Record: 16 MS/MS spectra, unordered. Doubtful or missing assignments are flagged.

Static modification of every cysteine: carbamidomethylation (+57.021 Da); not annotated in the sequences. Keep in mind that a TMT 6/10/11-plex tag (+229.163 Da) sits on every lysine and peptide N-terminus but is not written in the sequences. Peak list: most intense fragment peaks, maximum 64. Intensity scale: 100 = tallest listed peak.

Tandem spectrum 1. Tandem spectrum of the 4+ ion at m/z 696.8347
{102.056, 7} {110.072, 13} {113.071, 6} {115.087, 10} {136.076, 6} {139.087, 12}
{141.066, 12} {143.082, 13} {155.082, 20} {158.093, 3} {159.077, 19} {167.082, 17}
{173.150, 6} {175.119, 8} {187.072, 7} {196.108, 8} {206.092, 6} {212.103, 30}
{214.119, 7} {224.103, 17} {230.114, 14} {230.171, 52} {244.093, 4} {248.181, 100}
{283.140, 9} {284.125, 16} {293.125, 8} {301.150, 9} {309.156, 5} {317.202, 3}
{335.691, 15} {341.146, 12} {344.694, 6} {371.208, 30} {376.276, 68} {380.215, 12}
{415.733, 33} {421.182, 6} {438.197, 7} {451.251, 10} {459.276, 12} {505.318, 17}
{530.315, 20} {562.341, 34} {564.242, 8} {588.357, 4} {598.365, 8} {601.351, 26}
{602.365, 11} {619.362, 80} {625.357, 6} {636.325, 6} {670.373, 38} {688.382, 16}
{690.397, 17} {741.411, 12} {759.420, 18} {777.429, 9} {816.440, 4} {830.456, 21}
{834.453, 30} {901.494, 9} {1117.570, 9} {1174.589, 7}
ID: unassigned

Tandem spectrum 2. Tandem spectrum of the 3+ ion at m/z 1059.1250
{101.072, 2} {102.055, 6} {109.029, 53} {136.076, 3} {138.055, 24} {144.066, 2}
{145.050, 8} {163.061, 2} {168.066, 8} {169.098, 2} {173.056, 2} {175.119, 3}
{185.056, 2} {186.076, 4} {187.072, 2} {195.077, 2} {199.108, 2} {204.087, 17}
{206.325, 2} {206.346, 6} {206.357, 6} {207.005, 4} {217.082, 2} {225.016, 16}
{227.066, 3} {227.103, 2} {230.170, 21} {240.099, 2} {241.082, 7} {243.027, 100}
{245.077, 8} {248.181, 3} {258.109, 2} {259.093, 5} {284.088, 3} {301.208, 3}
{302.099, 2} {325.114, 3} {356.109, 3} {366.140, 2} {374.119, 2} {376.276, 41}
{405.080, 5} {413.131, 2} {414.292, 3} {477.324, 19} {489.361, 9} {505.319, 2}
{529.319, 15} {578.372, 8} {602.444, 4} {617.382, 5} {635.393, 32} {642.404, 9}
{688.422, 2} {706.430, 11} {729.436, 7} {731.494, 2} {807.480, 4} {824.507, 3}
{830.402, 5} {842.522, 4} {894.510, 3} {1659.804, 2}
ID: no confident match

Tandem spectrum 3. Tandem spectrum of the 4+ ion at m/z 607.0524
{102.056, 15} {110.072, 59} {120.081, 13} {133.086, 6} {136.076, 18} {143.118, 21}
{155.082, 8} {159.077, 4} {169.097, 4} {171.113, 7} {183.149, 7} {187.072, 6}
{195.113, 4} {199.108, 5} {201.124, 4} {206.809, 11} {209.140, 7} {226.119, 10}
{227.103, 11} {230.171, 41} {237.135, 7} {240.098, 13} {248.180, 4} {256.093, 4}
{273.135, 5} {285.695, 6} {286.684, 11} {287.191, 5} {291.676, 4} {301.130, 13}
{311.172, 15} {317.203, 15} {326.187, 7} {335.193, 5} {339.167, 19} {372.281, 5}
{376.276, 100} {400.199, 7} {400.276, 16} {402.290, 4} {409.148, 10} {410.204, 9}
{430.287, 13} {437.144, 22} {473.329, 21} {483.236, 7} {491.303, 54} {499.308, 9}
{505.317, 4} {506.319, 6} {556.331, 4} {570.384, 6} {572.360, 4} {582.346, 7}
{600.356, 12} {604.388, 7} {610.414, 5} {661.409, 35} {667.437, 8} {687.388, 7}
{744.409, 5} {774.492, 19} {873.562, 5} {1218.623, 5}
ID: none found

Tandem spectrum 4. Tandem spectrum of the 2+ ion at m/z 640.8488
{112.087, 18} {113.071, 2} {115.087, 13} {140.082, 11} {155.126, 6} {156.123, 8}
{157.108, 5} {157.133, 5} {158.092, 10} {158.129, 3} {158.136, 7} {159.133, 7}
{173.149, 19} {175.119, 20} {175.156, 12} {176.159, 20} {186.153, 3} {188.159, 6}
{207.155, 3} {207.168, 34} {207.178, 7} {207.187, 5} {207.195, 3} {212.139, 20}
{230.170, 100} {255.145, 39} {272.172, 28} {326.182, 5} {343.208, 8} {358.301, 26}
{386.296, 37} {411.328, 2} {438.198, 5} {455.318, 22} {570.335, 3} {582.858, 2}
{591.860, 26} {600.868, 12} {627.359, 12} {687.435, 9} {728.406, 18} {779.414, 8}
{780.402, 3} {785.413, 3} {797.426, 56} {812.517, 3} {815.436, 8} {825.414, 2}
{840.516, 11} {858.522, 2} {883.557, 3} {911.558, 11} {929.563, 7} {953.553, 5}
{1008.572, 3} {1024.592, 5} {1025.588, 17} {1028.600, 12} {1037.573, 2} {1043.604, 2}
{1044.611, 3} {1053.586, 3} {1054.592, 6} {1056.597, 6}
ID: RS[+79.9663]TQRAPR
Assignment confidence: tentative
Other contenders: RST[+79.9663]QRAPR (speculative)
Same sequence; the site is what is uncertain.
Identified fragments under the best match:
{112.087, 18} [immonium R-NH3] {113.071, 2} [?] {115.087, 13} [?] {140.082, 11} [?] {155.126, 6} [?] {156.123, 8} [?]
{157.108, 5} [y1-H2O] {157.133, 5} [?] {158.092, 10} [y1-NH3] {158.129, 3} [?] {158.136, 7} [?] {159.133, 7} [?]
{173.149, 19} [?] {175.119, 20} [y1] {175.156, 12} [?] {176.159, 20} [?] {186.153, 3} [?] {188.159, 6} [?]
{207.155, 3} [?] {207.168, 34} [?] {207.178, 7} [?] {207.187, 5} [?] {207.195, 3} [?] {212.139, 20} [?]
{230.170, 100} [whole tag] {255.145, 39} [y2-NH3] {272.172, 28} [y2] {326.182, 5} [y3-NH3] {343.208, 8} [y3] {358.301, 26} [?]
{386.296, 37} [?] {411.328, 2} [?] {438.198, 5} [?] {455.318, 22} [?] {570.335, 3} [?] {582.858, 2} [?]
{591.860, 26} [?] {600.868, 12} [?] {627.359, 12} [?] {687.435, 9} [?] {728.406, 18} [?] {779.414, 8} [?]
{780.402, 3} [?] {785.413, 3} [?] {797.426, 56} [?] {812.517, 3} [?] {815.436, 8} [?] {825.414, 2} [?]
{840.516, 11} [?] {858.522, 2} [?] {883.557, 3} [?] {911.558, 11} [?] {929.563, 7} [?] {953.553, 5} [?]
{1008.572, 3} [?] {1024.592, 5} [?] {1025.588, 17} [?] {1028.600, 12} [?] {1037.573, 2} [?] {1043.604, 2} [?]
{1044.611, 3} [?] {1053.586, 3} [?] {1054.592, 6} [?] {1056.597, 6} [?]

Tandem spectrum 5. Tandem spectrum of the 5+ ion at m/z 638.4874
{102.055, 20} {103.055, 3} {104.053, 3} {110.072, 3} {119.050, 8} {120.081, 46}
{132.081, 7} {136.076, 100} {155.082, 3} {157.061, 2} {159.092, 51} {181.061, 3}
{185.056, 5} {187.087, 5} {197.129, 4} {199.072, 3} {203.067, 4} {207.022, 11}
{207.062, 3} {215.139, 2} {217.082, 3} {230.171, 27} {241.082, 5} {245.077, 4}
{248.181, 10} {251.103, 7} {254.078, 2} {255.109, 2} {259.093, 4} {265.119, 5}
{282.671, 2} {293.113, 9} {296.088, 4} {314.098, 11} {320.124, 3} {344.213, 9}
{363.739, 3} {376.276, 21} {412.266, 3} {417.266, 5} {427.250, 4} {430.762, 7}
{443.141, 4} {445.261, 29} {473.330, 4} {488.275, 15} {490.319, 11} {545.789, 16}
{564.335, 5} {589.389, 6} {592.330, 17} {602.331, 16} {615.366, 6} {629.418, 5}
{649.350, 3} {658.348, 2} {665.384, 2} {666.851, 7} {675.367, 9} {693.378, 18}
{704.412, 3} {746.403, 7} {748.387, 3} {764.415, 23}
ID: not identified

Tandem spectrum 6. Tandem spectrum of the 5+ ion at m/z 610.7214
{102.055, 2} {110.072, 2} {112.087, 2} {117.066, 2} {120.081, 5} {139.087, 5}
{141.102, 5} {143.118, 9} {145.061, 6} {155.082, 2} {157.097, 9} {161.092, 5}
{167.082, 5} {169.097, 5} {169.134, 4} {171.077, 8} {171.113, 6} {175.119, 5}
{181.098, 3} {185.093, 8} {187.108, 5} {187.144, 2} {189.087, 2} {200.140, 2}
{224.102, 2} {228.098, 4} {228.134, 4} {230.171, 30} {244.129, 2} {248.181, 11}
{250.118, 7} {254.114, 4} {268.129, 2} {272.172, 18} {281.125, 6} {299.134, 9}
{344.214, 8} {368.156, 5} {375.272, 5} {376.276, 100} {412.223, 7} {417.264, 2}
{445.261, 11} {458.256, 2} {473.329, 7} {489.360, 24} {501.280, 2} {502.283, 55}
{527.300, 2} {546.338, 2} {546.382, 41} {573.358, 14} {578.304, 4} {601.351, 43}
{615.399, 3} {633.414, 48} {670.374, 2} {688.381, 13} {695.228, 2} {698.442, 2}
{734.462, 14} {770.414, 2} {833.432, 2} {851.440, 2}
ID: unknown

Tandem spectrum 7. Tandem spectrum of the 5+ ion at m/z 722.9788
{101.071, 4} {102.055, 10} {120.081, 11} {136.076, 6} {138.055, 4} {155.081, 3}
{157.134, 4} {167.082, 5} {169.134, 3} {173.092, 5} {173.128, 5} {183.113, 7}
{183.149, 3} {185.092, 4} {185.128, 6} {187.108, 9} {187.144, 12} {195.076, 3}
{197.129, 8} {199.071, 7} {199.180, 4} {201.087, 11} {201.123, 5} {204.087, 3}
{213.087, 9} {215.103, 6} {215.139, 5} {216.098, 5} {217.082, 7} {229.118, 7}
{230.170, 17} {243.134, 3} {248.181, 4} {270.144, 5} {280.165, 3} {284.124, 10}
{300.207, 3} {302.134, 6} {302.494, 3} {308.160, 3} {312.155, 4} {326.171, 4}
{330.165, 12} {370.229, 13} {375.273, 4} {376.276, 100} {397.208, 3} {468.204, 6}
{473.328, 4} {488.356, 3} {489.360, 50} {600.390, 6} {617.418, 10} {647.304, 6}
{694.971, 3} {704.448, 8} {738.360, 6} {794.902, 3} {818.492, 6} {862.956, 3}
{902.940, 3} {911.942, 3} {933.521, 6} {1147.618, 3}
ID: no peptide assigned

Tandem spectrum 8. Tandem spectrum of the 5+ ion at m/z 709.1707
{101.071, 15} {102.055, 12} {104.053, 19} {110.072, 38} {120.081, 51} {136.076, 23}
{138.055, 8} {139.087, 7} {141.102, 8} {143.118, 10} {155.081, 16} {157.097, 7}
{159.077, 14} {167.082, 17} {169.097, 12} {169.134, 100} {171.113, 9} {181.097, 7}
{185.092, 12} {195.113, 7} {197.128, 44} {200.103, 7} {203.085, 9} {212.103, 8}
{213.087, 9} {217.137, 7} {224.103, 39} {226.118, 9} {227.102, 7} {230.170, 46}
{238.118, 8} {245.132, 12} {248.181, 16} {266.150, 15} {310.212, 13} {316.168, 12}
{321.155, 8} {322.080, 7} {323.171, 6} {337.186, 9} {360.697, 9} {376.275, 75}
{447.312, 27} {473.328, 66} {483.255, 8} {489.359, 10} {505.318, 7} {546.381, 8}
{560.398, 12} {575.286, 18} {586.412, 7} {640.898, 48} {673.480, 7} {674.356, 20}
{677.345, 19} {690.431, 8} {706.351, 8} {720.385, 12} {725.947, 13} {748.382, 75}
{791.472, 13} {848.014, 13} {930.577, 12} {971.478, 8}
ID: no peptide assigned

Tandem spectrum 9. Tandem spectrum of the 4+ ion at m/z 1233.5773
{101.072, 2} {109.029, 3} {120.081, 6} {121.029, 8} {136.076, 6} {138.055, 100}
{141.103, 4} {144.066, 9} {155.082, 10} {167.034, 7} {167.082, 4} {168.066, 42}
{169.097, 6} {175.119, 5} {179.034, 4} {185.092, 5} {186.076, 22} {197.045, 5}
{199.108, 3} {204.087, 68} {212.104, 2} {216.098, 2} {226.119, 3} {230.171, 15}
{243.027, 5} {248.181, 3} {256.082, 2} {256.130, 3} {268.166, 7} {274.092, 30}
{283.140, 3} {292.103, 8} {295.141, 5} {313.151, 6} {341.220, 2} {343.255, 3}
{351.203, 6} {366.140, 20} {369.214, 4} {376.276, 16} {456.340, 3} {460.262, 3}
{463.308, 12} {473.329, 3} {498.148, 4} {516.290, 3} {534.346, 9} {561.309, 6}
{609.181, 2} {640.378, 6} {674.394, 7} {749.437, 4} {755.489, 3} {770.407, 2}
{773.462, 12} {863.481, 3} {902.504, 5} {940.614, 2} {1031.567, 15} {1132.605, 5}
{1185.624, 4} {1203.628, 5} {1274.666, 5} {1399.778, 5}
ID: unassigned

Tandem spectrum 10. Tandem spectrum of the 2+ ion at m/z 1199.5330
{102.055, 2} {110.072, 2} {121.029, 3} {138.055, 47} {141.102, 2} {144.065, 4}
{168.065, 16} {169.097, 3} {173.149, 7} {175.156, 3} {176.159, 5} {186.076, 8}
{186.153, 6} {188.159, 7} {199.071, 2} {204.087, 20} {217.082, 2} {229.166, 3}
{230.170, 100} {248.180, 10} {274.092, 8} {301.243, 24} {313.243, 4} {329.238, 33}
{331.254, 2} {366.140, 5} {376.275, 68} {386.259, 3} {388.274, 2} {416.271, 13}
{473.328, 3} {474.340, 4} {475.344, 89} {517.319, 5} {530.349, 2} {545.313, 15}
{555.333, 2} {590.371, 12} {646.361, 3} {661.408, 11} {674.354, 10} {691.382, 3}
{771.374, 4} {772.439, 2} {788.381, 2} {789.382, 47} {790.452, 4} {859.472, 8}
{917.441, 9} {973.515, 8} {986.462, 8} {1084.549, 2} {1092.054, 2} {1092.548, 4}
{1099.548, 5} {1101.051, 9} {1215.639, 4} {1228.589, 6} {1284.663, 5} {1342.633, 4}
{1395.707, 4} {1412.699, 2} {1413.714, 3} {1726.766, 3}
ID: VSEEDQS[+79.9663]LENS[+79.9663]EADVK as its M+1 isotope
Assignment confidence: firm
Other contenders: none close
Modifications: phosphorylation on S7 and phosphorylation on S11 | Elemental formula: C87[13C]8H157N21[15N]2O44P2 | Protein's organism: Homo sapiens | Residues the ladder does not order: S7-S11
Identified fragments:
{102.055, 2} [immonium E] {110.072, 2} [?] {121.029, 3} [?] {138.055, 47} [?] {141.102, 2} [?] {144.065, 4} [?]
{168.065, 16} [?] {169.097, 3} [?] {173.149, 7} [?] {175.156, 3} [?] {176.159, 5} [?] {186.076, 8} [?]
{186.153, 6} [?] {188.159, 7} [?] {199.071, 2} [int SE-H2O] {204.087, 20} [?] {217.082, 2} [int SE] {229.166, 3} [?]
{230.170, 100} [whole tag] {248.180, 10} [?] {274.092, 8} [?] {301.243, 24} [a1] {313.243, 4} [?] {329.238, 33} [b1]
{331.254, 2} [?] {366.140, 5} [?] {376.275, 68} [y1] {386.259, 3} [?] {388.274, 2} [a2] {416.271, 13} [b2]
{473.328, 3} [?] {474.340, 4} [?] {475.344, 89} [y2] {517.319, 5} [a3] {530.349, 2} [?] {545.313, 15} [b3]
{555.333, 2} [?] {590.371, 12} [y3] {646.361, 3} [a4] {661.408, 11} [y4] {674.354, 10} [b4] {691.382, 3} [?]
{771.374, 4} [b5-H2O] {772.439, 2} [y5-H2O] {788.381, 2} [?] {789.382, 47} [b5] {790.452, 4} [y5] {859.472, 8} [y6-H3PO4]
{917.441, 9} [b6] {973.515, 8} [y7-H3PO4] {986.462, 8} [b7-H3PO4] {1084.549, 2} [?] {1092.054, 2} [?] {1092.548, 4} [?]
{1099.548, 5} [b8-H3PO4] {1101.051, 9} [?] {1215.639, 4} [y9-H3PO4] {1228.589, 6} [b9-H3PO4] {1284.663, 5} [?] {1342.633, 4} [b10-H3PO4]
{1395.707, 4} [?] {1412.699, 2} [?] {1413.714, 3} [?] {1726.766, 3} [?]

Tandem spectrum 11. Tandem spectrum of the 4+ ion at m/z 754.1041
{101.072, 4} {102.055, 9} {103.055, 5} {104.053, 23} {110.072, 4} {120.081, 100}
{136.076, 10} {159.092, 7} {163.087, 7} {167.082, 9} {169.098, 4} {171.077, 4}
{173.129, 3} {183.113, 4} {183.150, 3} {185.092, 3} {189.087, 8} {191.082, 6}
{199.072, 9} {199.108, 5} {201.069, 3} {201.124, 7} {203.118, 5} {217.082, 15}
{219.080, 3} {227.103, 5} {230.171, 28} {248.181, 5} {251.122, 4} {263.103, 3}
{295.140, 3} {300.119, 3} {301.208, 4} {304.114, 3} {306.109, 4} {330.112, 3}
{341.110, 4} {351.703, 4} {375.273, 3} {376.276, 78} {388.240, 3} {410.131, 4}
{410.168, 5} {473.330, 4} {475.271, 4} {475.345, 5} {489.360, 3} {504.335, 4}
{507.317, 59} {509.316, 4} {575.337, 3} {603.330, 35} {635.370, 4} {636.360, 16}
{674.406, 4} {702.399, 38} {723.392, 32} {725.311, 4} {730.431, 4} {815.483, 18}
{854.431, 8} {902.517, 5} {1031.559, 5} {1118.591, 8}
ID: no peptide assigned

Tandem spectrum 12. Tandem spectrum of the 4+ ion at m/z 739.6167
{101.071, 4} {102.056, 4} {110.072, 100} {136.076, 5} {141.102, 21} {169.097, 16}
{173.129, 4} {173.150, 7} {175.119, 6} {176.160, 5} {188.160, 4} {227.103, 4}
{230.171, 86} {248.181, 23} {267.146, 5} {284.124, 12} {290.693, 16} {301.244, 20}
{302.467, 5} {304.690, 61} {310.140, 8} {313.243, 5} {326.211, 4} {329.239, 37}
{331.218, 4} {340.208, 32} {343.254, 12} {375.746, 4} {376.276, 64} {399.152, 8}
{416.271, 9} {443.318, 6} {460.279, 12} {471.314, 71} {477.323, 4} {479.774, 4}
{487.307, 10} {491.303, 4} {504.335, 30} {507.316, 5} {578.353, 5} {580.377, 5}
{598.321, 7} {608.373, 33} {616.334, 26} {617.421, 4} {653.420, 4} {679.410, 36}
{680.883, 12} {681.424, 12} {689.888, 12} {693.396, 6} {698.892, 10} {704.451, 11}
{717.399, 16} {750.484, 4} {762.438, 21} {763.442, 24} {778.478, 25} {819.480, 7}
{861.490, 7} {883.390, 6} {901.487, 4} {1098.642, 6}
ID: not identified

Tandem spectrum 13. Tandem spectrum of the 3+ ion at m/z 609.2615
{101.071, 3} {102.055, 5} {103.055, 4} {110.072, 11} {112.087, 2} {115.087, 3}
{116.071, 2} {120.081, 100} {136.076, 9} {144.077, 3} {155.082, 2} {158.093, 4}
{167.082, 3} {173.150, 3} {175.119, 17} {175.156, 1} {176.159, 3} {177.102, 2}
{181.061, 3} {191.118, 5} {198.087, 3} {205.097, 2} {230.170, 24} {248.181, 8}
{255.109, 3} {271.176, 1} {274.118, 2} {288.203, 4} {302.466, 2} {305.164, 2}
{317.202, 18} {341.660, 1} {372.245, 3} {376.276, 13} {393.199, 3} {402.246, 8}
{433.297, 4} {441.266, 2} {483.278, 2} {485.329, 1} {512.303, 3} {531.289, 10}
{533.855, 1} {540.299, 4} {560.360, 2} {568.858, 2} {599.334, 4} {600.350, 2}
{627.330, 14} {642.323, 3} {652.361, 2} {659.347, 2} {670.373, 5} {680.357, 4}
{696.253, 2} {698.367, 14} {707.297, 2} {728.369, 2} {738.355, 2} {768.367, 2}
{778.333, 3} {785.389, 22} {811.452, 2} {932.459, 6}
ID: SPS[+79.9663]GSAFGS[+79.9663]QENLR
Assignment confidence: fair
Other contenders: SPSGS[+79.9663]AFGS[+79.9663]QENLR (speculative)
Same sequence; the site is what is uncertain.
Protein's organism: Homo sapiens
Identified fragments under the best match:
{101.071, 3} [immonium Q] {102.055, 5} [immonium E] {103.055, 4} [?] {110.072, 11} [?] {112.087, 2} [immonium R-NH3] {115.087, 3} [?]
{116.071, 2} [?] {120.081, 100} [immonium F] {136.076, 9} [?] {144.077, 3} [?] {155.082, 2} [?] {158.093, 4} [y1-NH3]
{167.082, 3} [?] {173.150, 3} [?] {175.119, 17} [y1] {175.156, 1} [?] {176.159, 3} [?] {177.102, 2} [int FG-CO]
{181.061, 3} [?] {191.118, 5} [?] {198.087, 3} [?] {205.097, 2} [int FG] {230.170, 24} [whole tag] {248.181, 8} [?]
{255.109, 3} [?] {271.176, 1} [y2-NH3] {274.118, 2} [?] {288.203, 4} [y2] {302.466, 2} [?] {305.164, 2} [?]
{317.202, 18} [b1] {341.660, 1} [?] {372.245, 3} [?] {376.276, 13} [?] {393.199, 3} [y7-H3PO4 2+] {402.246, 8} [y3]
{433.297, 4} [?] {441.266, 2} [?] {483.278, 2} [b3-H3PO4] {485.329, 1} [?] {512.303, 3} [?] {531.289, 10} [y4]
{533.855, 1} [?] {540.299, 4} [b4-H3PO4] {560.360, 2} [?] {568.858, 2} [?] {599.334, 4} [?] {600.350, 2} [?]
{627.330, 14} [b5-H3PO4] {642.323, 3} [y5-NH3] {652.361, 2} [?] {659.347, 2} [y5] {670.373, 5} [?] {680.357, 4} [?]
{696.253, 2} [?] {698.367, 14} [b6-H3PO4] {707.297, 2} [b5-H2O] {728.369, 2} [y6-H3PO4] {738.355, 2} [?] {768.367, 2} [?]
{778.333, 3} [b6-H2O] {785.389, 22} [y7-H3PO4] {811.452, 2} [?] {932.459, 6} [y8-H3PO4]

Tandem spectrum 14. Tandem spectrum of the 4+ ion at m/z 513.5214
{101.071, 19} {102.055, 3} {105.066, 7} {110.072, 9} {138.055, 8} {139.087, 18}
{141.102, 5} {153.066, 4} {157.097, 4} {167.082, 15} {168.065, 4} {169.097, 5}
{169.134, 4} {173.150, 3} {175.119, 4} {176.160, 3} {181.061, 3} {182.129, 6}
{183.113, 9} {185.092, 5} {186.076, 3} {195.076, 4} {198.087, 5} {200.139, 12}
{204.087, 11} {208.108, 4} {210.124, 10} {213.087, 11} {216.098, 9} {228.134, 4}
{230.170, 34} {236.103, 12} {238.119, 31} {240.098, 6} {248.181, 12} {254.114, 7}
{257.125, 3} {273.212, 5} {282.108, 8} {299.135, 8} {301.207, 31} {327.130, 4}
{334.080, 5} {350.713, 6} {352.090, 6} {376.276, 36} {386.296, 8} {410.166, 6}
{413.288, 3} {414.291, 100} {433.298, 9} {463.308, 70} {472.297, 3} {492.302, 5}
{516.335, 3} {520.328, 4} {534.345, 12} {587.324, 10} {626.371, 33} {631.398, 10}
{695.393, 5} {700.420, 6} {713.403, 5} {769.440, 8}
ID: unidentified

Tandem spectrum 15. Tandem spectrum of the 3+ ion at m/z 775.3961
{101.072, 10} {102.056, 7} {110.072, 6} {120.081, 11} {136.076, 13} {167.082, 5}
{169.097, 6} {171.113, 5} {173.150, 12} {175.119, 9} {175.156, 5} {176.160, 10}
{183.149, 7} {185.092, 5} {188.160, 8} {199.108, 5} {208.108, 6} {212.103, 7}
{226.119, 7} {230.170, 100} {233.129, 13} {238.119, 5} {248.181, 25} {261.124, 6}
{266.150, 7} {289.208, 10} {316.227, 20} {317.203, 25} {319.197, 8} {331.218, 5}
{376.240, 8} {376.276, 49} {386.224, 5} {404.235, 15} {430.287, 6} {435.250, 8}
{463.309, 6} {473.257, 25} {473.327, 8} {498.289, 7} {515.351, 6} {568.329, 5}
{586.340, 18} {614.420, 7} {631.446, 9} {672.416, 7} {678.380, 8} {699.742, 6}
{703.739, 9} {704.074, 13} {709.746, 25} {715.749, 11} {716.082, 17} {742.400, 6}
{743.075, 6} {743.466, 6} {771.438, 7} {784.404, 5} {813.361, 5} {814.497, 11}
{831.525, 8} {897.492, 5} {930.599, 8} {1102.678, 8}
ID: no peptide assigned

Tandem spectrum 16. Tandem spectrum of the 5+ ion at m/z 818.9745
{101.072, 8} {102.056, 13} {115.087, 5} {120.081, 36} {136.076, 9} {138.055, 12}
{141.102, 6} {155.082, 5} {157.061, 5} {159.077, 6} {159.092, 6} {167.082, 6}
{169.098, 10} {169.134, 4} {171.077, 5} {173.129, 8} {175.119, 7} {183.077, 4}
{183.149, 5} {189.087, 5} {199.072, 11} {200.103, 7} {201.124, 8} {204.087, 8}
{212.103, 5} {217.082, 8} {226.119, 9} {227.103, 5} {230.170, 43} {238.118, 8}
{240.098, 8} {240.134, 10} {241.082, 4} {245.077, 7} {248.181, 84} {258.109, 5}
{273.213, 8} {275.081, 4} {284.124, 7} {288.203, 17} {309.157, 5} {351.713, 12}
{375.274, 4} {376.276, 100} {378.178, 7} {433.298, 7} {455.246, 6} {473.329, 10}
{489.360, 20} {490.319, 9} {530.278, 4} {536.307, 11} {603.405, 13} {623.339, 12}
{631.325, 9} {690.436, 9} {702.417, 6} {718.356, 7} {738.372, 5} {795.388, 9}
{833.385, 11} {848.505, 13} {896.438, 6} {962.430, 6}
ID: unidentified

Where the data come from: Source species: Homo sapiens. Mass spectrometer: Q Exactive.